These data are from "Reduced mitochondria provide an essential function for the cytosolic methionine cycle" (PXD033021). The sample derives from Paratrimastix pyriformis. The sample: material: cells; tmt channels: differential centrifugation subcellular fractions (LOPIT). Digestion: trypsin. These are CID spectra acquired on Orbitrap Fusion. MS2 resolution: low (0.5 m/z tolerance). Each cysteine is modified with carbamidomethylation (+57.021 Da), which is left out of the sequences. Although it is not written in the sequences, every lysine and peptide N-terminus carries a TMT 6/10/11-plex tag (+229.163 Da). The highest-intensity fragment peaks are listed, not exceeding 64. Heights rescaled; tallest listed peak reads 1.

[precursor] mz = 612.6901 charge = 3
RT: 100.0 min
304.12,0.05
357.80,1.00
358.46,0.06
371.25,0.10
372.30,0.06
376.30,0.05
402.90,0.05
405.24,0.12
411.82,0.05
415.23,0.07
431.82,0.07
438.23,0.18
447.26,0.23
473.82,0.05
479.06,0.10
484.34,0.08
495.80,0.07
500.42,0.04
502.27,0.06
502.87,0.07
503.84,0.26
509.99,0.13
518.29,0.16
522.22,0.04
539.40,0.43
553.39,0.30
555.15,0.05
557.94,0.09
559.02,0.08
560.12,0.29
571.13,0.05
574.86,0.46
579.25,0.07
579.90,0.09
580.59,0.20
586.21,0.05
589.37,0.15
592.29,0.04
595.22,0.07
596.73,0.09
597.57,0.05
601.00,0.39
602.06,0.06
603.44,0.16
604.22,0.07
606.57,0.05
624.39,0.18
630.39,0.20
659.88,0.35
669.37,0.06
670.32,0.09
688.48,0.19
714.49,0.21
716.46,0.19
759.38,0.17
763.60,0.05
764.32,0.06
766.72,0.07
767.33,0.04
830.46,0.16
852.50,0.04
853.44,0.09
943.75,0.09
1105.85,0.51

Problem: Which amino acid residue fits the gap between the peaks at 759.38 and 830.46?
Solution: The observed gap, 71.08, agrees with the residue mass of alanine (A), 71.04.

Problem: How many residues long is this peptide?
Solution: It has 16 residues.

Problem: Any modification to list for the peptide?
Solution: No modification to report.

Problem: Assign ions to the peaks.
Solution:
304.12,y2
405.24,y3
411.82,b6(2+)
447.26,b7(2+)
503.84,b8(2+)
518.29,y4
539.40,b9(2+)
574.86,b10(2+)
589.37,y5
624.39,b11(2+)
659.88,b12(2+)
670.32,y6-H2O
688.48,y6
716.46,b13(2+)
759.38,y7
830.46,y8

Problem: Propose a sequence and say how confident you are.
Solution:
* SHPVATALAAVALTER, 99%